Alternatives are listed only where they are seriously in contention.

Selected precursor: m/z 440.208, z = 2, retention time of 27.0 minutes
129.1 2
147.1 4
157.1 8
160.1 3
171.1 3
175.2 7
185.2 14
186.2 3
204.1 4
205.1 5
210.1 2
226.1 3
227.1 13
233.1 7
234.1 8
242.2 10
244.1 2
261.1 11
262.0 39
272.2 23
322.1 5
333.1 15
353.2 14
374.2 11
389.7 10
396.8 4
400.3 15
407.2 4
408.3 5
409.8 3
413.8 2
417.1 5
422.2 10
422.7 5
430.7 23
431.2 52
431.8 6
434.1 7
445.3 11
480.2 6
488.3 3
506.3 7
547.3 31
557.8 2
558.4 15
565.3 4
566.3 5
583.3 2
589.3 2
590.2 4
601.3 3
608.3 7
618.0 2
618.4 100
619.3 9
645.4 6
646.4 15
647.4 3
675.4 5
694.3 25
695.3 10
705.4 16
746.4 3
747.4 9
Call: TC(cam)AFQPR, very strong
Elemental formula: C37H58N12O11S; Calculated monoisotopic mass: 878.4069 Da; Explained intensity: 53%; Bonds covered: 6 of 6; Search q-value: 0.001
Peak identities:
157.1: y1-H2O+
175.2: y1+
234.1: a2+
244.1: b2-H2O+
262.0: b2+
272.2: y2+
333.1: b3+
389.7: y6++
400.3: y3+
431.2: p-H2O++
480.2: b4+
547.3: y4+
590.2: b5-H2O+
601.3: y5-NH3+
608.3: b5+
618.4: y5+
619.3: y5+ M+1
705.4: b6+

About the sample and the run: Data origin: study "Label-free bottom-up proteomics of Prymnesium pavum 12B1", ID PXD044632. Sample: Prymnesium parvum. Recorded for this sample: strain: 12B1; material: lyophilized cell pellet; extract: tryptic peptides (urea/SDS lysate). Protease used: trypsin. MS/MS on Orbitrap Fusion, fragmentation by CID. Low-resolution MS/MS; allow 0.5 m/z on fragment masses.